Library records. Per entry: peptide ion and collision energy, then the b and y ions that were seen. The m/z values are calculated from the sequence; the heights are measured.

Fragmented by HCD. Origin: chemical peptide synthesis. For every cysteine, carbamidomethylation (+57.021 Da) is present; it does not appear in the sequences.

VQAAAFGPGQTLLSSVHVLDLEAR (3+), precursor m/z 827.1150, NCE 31
175.119; 9 (y1) / 228.134; 100 (b2) / 246.156; 31 (y2) / 299.171; 75 (b3) / 370.208; 25 (b4)
375.199; 12 (y3) / 441.246; 12 (b5) / 476.764; 7 (y8^2+) / 488.283; 47 (y4) / 526.298; 2 (y9^2+)
588.314; 8 (b6) / 603.310; 18 (y5) / 613.330; 5 (y11^2+) / 645.336; 4 (b7) / 669.872; 3 (y12^2+)
716.394; 35 (y6) / 726.414; 6 (y13^2+) / 776.938; 12 (y14^2+) / 815.462; 27 (y7) / 840.968; 4 (y15^2+)
869.478; 10 (y16^2+) / 918.005; 59 (y17^2+) / 939.018; 3 (b19^2+) / 946.515; 78 (y18^2+) / 952.521; 57 (y8)
1020.050; 40 (y19^2+) / 1051.589; 14 (y9) / 1055.568; 19 (y20^2+) / 1091.087; 9 (y21^2+) / 1117.594; 4 (b22^2+)
1126.605; 17 (y22^2+) / 1138.621; 27 (y10) / 1225.654; 67 (y11) / 1338.738; 47 (y12) / 1341.716; 1 (b14)
1451.822; 24 (y13) / 1552.869; 26 (y14) / 1664.875; 2 (b17) / 1680.928; 3 (y15) / 1737.949; 3 (y16)
1835.002; 3 (y17) / 1892.024; 2 (y18)

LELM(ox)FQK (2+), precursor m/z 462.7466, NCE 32
147.113; 18 (y1) / 243.134; 67 (b2) / 275.171; 19 (y2) / 341.683; 5 (y5^2+) / 356.218; 7 (b3)
422.240; 50 (y3) / 503.253; 3 (b4) / 569.275; 36 (y4) / 682.359; 100 (y5) / 811.402; 53 (y6)

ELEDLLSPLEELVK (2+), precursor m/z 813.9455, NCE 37
147.113; 32 (y1) / 243.134; 47 (b2) / 246.181; 13 (y2) / 359.265; 18 (y3) / 372.177; 25 (b3)
487.203; 21 (b4) / 488.308; 41 (y4) / 600.288; 8 (b5) / 617.350; 19 (y5) / 827.487; 100 (y7)
914.519; 82 (y8) / 1027.603; 22 (y9) / 1255.714; 8 (y11)

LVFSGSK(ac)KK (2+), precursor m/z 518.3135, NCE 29
147.113; 4 (y1) / 213.160; 36 (b2) / 275.208; 3 (y2) / 338.703; 4 (y6^2+) / 360.228; 3 (b3)
412.237; 62 (y7^2+) / 445.313; 2 (y3) / 461.771; 17 (y8^2+) / 532.345; 2 (y4) / 589.367; 14 (y5)
676.399; 34 (y6) / 823.467; 100 (y7) / 922.536; 5 (y8)